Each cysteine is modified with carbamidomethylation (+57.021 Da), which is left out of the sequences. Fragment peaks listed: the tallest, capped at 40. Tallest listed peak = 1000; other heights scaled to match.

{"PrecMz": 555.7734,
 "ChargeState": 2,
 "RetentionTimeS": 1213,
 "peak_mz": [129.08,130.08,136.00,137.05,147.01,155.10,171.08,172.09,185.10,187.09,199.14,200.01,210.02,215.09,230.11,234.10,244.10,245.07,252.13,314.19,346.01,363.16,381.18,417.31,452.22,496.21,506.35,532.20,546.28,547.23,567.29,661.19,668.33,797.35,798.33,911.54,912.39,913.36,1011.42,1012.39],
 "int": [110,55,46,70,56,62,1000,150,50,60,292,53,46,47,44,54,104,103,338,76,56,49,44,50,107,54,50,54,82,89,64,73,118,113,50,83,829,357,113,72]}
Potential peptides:
  VVDETDAEPK(+8.01) 99%
Elemental formula: C40[13C]6H75N9[15N]2O20 | Calculated monoisotopic mass: 1109.5332 Da | Error: -0.8 ppm | Explained intensity: 72% | Bonds covered: 9 of 9 | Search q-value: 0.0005 | Protein match: 3-hydroxyanthranilate 3,4-dioxygenase (BNA1, P47096) | Location: 68-77 | Precursor neutral mass: 1109.532 Da
Fragment ions: {"155.10": "y1", "252.13": "y2", "381.18": "y3", "452.22": "y4", "567.29": "y5", "668.33": "y6", "797.35": "y7", "912.39": "y8", "1011.42": "y9", "506.35": "y9++", "199.14": "b2", "314.19": "b3", "137.05": "y1-H2O", "234.10": "y2-H2O", "363.16": "y3-H2O", "171.08": "a2", "798.33": "y7 isotope", "913.36": "y8 isotope", "1012.39": "y9 isotope"}

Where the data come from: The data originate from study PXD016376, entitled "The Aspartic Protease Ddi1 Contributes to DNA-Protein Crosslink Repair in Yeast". Sample source (organism): Saccharomyces cerevisiae. Sample details: material: chromatin fraction. Digestion: trypsin. Instrument used: Orbitrap Fusion. Fragmentation used: HCD. Low-resolution MS/MS; allow 0.5 m/z on fragment masses.